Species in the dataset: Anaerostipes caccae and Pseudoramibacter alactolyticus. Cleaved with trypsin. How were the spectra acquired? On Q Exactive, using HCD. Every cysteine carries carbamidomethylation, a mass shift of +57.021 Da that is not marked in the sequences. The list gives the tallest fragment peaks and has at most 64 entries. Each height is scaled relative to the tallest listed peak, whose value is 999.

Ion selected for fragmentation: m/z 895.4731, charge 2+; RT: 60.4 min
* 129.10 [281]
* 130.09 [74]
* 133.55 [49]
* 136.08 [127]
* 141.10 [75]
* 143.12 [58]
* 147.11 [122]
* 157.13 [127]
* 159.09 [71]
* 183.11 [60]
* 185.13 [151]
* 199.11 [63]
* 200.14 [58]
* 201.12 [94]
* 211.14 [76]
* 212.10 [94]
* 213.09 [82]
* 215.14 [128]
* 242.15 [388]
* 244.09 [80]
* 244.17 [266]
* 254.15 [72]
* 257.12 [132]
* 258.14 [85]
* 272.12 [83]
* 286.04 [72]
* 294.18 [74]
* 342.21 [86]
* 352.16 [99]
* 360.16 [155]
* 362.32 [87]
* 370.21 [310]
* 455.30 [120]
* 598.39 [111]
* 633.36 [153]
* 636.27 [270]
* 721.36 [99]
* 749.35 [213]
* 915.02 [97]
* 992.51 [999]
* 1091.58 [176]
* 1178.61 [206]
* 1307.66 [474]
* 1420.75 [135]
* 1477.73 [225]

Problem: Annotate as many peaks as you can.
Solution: y1 (147.11), y2 (244.17), y5 (633.36), y8 (992.51), y9 (1091.58), y10 (1178.61), y11 (1307.66), y12 (1420.75), b2 (185.13), b3 (242.15), b5 (370.21), y1-18 (129.10), y1-17 (130.09), a2 (157.13), a5 (342.21), int(LP) (211.14), int(PD) (213.09), int(PDF) (360.16), int(PDFFE) (636.27), int(PDFFEL) (749.35)

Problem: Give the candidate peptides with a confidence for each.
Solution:
* AIGAGIESVPDFFELPK, probability 99%

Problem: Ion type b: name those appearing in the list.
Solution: b2, b3 and b5.

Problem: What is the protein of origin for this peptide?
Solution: Protein phosphatase 2C (ANACAC_02608, B0MG98, Anaerostipes caccae), residues 163 to 179.

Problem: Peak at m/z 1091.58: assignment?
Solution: The identity of the m/z 1091.58 peak is y9: the last 9 residues (VPDFFELPK), charge 1+.